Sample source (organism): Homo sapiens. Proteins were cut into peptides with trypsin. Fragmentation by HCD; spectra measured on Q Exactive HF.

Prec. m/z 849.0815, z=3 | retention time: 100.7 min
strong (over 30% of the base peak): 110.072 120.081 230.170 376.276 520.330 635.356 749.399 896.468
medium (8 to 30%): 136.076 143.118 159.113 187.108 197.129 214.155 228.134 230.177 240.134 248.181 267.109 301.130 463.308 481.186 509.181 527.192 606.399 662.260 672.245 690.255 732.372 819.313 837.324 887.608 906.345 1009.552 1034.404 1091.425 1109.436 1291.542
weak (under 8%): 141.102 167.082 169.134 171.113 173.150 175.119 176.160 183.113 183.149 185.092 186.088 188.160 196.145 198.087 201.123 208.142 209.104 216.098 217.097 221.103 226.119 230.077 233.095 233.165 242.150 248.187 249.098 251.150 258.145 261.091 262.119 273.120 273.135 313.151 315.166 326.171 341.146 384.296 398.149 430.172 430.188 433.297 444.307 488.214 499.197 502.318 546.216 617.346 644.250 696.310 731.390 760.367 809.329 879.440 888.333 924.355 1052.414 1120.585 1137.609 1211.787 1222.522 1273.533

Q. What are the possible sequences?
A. EMEHYFSQGLSVQLFNDGSK[+229.1629] [99%]

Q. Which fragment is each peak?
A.
376.276,y1
463.308,y2
520.330,y3
635.356,y4
749.399,y5
896.468,y6
1009.552,y7
1137.609,y8
261.091,b2
527.192,b4
690.255,b5
837.324,b6
924.355,b7
1052.414,b8
1109.436,b9
1222.522,b10
502.318,y3-H2O
617.346,y4-H2O
731.390,y5-H2O
732.372,y5-NH3
879.440,y6-NH3
1120.585,y8-NH3
509.181,b4-H2O
672.245,b5-H2O
819.313,b6-H2O
906.345,b7-H2O
1034.404,b8-H2O
1091.425,b9-H2O
546.216,b9-H2O++
1291.542,b11-H2O
233.095,a2
499.197,a4
662.260,a5
809.329,a6
143.118,int(GL-CO)
159.113,int(SV-CO)
171.113,int(GL)
183.113,int(LS-H2O)
186.088,int(QG)
187.108,int(SV)
198.087,int(SQ-H2O)
201.123,int(LS)
214.155,int(QL-CO)
216.098,int(SQ)
228.134,int(VQ)
230.077,int(ND)
240.134,int(GLS-H2O)
242.150,int(QL)
249.098,int(EH-H2O)
258.145,int(GLS)
262.119,int(FN)
267.109,int(EH)
273.120,int(SQG)
273.135,int(HY-CO)
301.130,int(HY)
315.166,int(SVQ)
398.149,int(MEH)
430.172,int(EHY)
110.072,H immonium
120.081,F immonium
136.076,Y immonium
230.170,intact tag

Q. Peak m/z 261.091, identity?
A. The peak at m/z 261.091 is b2: the first 2 residues (EM), charge 1+.

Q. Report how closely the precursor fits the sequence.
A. With a calculated m/z of 849.0792, the error comes to +2.7 ppm.

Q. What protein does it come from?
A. Phosphoacetylglucosamine mutase (PGM3, O95394), residues 223 to 242.

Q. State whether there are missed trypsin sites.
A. No, none.